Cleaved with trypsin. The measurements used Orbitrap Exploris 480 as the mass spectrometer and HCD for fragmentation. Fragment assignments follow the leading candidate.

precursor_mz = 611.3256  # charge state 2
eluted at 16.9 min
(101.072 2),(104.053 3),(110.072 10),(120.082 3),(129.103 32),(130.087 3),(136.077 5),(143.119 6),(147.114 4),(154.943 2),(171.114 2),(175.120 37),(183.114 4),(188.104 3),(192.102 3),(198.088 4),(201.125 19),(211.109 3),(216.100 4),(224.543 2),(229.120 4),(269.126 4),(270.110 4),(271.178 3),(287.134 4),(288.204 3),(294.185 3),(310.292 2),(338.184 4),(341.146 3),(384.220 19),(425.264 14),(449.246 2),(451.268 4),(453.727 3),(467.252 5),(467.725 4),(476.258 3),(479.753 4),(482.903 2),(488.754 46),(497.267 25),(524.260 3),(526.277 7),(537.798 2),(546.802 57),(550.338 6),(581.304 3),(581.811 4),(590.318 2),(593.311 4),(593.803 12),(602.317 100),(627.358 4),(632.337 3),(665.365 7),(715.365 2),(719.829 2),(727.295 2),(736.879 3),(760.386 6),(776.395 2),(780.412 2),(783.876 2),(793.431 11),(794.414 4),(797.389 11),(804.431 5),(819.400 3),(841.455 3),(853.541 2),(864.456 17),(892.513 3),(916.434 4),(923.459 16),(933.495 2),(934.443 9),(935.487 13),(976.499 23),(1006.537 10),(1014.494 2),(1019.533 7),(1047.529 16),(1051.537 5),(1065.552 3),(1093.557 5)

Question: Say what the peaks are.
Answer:
  101.072 a1
  136.077 imm. Y
  175.120 y1
  188.104 a2
  198.088 b2-H2O
  216.100 b2
  269.126 b3-H2O
  270.110 b3-NH3
  287.134 b3
  338.184 y2
  341.146 b4-NH3
  451.268 y3
  550.338 y4
  602.317 p-H2O++
  665.365 y5
  776.395 y6-NH3
  793.431 y6
  864.456 y7
  935.487 y8
  1006.537 y9
  1047.529 b10
  1093.557 y10

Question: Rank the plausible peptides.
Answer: QSAAAQDVLYR
Confidence in the match: 90%
Lower-ranked matches: none